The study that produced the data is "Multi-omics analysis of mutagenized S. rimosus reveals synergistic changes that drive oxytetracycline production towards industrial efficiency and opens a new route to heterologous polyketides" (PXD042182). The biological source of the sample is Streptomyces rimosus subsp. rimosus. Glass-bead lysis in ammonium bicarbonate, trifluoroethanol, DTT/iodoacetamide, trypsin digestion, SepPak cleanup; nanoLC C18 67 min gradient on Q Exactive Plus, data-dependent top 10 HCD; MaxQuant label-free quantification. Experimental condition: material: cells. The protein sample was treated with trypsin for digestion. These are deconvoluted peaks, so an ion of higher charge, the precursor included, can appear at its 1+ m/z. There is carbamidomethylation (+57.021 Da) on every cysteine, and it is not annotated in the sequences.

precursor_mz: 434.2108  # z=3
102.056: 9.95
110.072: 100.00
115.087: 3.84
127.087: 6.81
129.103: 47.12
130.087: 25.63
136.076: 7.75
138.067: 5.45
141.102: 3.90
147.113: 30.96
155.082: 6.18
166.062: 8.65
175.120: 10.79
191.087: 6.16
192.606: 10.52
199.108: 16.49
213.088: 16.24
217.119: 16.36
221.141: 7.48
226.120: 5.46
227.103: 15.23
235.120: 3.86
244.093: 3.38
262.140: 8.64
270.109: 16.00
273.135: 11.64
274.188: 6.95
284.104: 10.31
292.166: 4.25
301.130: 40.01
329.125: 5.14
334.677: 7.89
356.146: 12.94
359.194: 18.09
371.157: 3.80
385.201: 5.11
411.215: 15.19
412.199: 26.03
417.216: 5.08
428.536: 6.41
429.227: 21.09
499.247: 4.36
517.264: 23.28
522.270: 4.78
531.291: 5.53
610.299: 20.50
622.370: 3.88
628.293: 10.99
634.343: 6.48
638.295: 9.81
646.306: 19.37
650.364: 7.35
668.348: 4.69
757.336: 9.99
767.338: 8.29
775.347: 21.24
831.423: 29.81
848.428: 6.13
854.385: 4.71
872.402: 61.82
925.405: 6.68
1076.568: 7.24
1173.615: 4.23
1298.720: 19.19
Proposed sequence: KYHPEETGPDK
Conf.: very high, 99%
Also possible: none
Modifications: none
Calculated mass: 1299.6095 Da
Backbone bonds with an ion: 8 of 10
Protein: Disulfide bond formation protein D (bdbD2, A0ABY3Z9U1)
Peak assignments:
102.056: 9.95 = imm. E
110.072: 100.00 = imm. H
115.087: 3.84 = none
127.087: 6.81 = int(GP-CO)
129.103: 47.12 = y1-H2O
130.087: 25.63 = y1-NH3
136.076: 7.75 = imm. Y
138.067: 5.45 = none
141.102: 3.90 = none
147.113: 30.96 = y1
155.082: 6.18 = int(GP)
166.062: 8.65 = none
175.120: 10.79 = none
191.087: 6.16 = none
192.606: 10.52 = none
199.108: 16.49 = int(PE-CO)
213.088: 16.24 = int(PD)
217.119: 16.36 = none
221.141: 7.48 = none
226.120: 5.46 = none
227.103: 15.23 = int(PE)
235.120: 3.86 = int(HP)
244.093: 3.38 = none
262.140: 8.64 = y2
270.109: 16.00 = int(GPD)
273.135: 11.64 = int(YH-CO)
274.188: 6.95 = none
284.104: 10.31 = none
292.166: 4.25 = b2
301.130: 40.01 = int(YH)
329.125: 5.14 = none
334.677: 7.89 = none
356.146: 12.94 = int(PEE)
359.194: 18.09 = y3
371.157: 3.80 = int(TGPD)
385.201: 5.11 = none
411.215: 15.19 = b3-H2O
412.199: 26.03 = b3-NH3
417.216: 5.08 = none
428.536: 6.41 = prec-NH3 3+
429.227: 21.09 = b3
499.247: 4.36 = y5-H2O
517.264: 23.28 = y5
522.270: 4.78 = none
531.291: 5.53 = none
610.299: 20.50 = none
622.370: 3.88 = none
628.293: 10.99 = y6-H2O
634.343: 6.48 = none
638.295: 9.81 = b5-NH3
646.306: 19.37 = y6
650.364: 7.35 = none
668.348: 4.69 = none
757.336: 9.99 = y7-H2O
767.338: 8.29 = b6-NH3
775.347: 21.24 = y7
831.423: 29.81 = none
848.428: 6.13 = none
854.385: 4.71 = y8-H2O
872.402: 61.82 = y8
925.405: 6.68 = b8-NH3
1076.568: 7.24 = none
1173.615: 4.23 = none
1298.720: 19.19 = none